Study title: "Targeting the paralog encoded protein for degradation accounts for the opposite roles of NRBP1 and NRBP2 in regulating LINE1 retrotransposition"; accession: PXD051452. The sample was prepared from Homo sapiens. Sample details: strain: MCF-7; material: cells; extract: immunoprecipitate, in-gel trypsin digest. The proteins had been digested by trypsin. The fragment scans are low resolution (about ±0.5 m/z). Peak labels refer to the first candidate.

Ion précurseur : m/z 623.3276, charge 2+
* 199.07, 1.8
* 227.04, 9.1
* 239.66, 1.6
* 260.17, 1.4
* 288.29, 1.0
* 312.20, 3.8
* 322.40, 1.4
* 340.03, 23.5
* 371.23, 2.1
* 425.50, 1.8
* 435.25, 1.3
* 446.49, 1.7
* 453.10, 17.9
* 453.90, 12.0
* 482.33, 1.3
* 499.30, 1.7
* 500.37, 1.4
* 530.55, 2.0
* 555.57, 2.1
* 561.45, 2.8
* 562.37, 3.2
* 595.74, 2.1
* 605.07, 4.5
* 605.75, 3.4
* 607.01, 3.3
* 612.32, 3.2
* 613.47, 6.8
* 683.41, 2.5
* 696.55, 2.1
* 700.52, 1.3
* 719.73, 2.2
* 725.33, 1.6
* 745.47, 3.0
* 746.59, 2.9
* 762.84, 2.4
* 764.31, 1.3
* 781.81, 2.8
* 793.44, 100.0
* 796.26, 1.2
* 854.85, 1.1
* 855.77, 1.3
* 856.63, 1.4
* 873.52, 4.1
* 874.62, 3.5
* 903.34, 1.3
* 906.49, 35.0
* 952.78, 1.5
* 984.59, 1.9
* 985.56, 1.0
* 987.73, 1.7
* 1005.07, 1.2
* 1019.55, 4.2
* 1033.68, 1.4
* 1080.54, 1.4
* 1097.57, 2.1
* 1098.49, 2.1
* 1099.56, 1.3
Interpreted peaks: [(906.49, "y8"), (1019.55, "y9 +I"), (227.04, "b2 +[+26.0157]-EA"), (340.03, "b3 +I"), (312.20, "a3"), (453.10, "y3 or b4"), (793.44, "y7 or b8")]
Sequence: [+26.0157]-EAIIPGSVYDR
Match confidence: 0.85
Not ruled out: anything else - 0.15
Mods: an acetaldehyde adduct on the N-terminus
Calculated mass: 1244.6401 Da
Mass error: +0.4 ppm
Bonds covered: 2 of 10
From protein: Regulator of nonsense transcripts 1 (UPF1, Q92900)
Protein positions: 950-960
Organism: Homo sapiens
Measured neutral mass: 1244.641 Da
Order not shown by the fragments: E1-A2, I4-R11